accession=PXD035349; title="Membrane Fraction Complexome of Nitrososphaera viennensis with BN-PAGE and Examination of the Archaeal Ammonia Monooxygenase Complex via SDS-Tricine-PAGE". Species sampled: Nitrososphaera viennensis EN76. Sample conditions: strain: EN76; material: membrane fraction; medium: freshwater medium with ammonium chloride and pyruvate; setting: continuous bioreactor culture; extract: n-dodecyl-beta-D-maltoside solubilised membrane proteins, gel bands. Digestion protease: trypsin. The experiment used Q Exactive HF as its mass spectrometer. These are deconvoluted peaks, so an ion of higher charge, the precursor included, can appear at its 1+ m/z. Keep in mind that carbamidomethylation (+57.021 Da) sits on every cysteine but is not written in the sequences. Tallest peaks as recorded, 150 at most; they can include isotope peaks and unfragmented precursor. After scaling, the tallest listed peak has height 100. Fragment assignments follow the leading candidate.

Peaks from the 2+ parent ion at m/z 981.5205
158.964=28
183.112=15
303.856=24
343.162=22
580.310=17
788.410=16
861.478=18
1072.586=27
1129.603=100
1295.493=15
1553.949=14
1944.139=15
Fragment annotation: 580.310 (y5), 861.478 (y8 +PAI), 1072.586 (y10 +PN), 1129.603 (y11 +G), 343.162 (b3 +QVD)
Ranking:
1. QVDITYIGPNPAINGYVK [fairly confident, 90%]
Modified residues: none
Formula: C90H140N22O27
Matched intensity: 59%
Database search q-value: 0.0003
Source protein: ABC uptake transporter, substrate-binding protein (NVIE_024150, A0A060HND3)
Residues: 105-122
Species: Nitrososphaera viennensis
Measured neutral mass: 1961.026 Da